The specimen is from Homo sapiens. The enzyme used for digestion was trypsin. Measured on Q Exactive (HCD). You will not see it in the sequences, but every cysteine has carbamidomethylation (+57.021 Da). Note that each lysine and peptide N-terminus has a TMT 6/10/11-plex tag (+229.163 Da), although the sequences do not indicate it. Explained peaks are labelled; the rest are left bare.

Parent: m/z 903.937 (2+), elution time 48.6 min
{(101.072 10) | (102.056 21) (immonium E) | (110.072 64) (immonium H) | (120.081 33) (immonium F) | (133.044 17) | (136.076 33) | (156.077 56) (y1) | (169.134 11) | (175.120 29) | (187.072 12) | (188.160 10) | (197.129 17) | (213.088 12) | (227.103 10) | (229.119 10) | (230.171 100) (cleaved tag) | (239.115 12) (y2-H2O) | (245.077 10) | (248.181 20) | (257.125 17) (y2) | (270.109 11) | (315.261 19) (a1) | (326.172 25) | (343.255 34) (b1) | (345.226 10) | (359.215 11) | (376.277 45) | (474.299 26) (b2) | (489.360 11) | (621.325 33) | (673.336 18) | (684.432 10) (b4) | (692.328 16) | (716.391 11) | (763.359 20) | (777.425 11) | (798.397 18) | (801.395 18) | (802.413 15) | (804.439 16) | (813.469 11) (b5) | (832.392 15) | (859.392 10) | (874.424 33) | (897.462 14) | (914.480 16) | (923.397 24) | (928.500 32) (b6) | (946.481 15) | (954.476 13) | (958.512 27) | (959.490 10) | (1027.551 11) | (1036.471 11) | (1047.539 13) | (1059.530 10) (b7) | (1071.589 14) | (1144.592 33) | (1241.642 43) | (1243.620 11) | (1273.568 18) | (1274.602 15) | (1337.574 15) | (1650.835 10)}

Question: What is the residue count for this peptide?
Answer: It contains 13 residues.

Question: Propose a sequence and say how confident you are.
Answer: IMPLEDMNEFTTH (confident)

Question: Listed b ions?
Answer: b1, b2, b4, b5, b6 and b7.

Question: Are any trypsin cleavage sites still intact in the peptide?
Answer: Zero.

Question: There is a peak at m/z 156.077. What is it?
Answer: The ion y1 gives the peak at m/z 156.077; it corresponds to the last residue (H), charge 1+.